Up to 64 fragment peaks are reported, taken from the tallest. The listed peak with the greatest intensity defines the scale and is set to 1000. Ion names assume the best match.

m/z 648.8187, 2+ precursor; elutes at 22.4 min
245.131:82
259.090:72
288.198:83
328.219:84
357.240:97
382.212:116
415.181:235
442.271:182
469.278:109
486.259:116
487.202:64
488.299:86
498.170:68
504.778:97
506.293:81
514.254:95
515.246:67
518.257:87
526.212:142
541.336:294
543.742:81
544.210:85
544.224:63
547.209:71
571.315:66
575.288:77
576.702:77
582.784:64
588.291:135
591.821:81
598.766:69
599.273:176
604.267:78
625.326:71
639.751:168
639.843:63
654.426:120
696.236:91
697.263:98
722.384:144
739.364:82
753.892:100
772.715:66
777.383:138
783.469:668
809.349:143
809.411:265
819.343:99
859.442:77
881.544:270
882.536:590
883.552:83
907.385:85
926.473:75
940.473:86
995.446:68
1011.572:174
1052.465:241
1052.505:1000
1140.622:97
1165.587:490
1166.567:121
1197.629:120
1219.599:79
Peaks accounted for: {"y6": 722.384, "y7 +S": 809.411, "y10 +GGE": 1052.505, "y11 +I": 1165.587, "b2 +MI": 245.131, "b8": 809.349}
Leading candidate: MIGGESSFMPLK (fairly high, 90%)
Modified residues: none | Elemental formula: C57H93N13O17S2 | Precursor mass error: -2.0 ppm | Backbone bonds with an ion: 5 of 11 | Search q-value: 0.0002 | Observed mass: 1295.623 Da | Order taken from the database: G3-E5, S7-F8, M9-K12

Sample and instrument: The sample originates from Caulobacter vibrioides. Experimental condition: material: whole cells (total protein fraction). Digestion enzyme: trypsin. Instrument for these spectra: timsTOF Pro.